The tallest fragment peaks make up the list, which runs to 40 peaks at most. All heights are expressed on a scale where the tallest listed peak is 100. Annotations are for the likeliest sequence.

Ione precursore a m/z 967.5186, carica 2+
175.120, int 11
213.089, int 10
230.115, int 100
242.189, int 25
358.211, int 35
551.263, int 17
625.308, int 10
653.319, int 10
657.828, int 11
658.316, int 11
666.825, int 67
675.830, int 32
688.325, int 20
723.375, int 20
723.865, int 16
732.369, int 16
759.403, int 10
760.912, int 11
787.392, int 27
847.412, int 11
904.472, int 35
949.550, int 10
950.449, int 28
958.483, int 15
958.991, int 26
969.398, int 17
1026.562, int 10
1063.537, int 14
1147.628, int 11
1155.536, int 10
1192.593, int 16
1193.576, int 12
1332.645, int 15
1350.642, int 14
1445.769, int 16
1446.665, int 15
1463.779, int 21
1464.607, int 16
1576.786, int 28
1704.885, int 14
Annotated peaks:
  230.115 y2+
  358.211 y3+
  1147.628 y10+
  760.912 y13++
  551.263 b5+
  688.325 b6+
  787.392 b7+
  950.449 b8+
  1063.537 b9+
  1192.593 b10+
  625.308 b11++
  1350.642 b12+
  675.830 b12++
  732.369 b13++
  1576.786 b14+
  1704.885 b15+
  213.089 y2-NH3+
  1332.645 b12-H2O+
  666.825 b12-H2O++
  723.375 b13-H2O++
  723.865 b13-NH3++
  958.991 prec-NH3++
  242.189 LK internal
Best hit: ALNDHHVYLEGTLLKPN, 99%
Elemental formula: C87H136N24O26; Calculated mass: 1933.0058 Da; Precursor mass error: +8.7 ppm; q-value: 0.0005; Protein: Fructose-bisphosphate aldolase B (ALDOB, P05062); Species: Homo sapiens; Observed mass: 1933.023 Da; Termini: one end was not made by the enzyme; Order not fixed by the main ion series: A1-D4, P16-N17

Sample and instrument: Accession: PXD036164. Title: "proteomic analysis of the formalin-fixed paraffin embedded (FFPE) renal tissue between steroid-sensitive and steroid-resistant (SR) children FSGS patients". Taxon: Homo sapiens. Experimental condition: material: kidney biopsy, formalin-fixed paraffin-embedded; clinical group: focal segmental glomerulosclerosis (children). Digestion of the proteins employed trypsin. MS/MS on Q Exactive HF, fragmentation by HCD.